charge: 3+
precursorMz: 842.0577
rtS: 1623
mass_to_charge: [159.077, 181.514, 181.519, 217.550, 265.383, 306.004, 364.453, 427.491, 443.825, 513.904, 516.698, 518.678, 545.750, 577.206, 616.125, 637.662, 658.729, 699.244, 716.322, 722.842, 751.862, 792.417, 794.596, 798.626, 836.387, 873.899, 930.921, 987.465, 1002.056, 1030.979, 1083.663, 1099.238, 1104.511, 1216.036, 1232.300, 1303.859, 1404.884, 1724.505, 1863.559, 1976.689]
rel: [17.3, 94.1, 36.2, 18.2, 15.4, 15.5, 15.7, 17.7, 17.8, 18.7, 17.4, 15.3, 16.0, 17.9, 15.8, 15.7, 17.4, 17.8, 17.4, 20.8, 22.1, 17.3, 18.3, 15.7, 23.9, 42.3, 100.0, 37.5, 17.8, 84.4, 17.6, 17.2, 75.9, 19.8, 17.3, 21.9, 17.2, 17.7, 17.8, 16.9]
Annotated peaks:
- y17²⁺, 722.84
- y21²⁺, 873.90
- y22²⁺ +N, 930.92
- y23²⁺ +I, 987.47
- y24²⁺ +S, 1030.98
- y25²⁺ +F, 1104.51
- b2 +SA, 159.08
- p-NH3³⁺, 836.39
Top candidate: SAASFSINGGMGSGGSGGSSRPGSAAGPR
Match confidence: 90%
Modifications: none
Formula: C100H162N36O39S
Calculated monoisotopic mass: 2523.1521 Da
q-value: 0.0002
From protein: Uncharacterized protein (CHLRE_12g484450v5, A0A2K3D1Q4)
Protein positions: 698-726
Measured neutral mass: 2523.151 Da
Stretches of unproven order: S1-A2, A3-S4, G9-G12, S13-R29

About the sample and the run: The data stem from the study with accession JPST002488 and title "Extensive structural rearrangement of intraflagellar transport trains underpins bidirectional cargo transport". The sample originates from Chlamydomonas reinhardtii. The sample: strain: CC-4422 (dhc1b-3, mt+); genotype: dhc1b-3 temperature-sensitive dynein-2 heavy chain mutant; material: cilia; treatment: 34 °C for 10 hours, in situ DSSO cross-linking; medium: Tris-acetate-phosphate (TAP); extract: DSSO cross-linked peptides, size exclusion chromatography fraction; fraction: SEC C4. For digestion, trypsin was used. The measurements were made on Orbitrap Eclipse.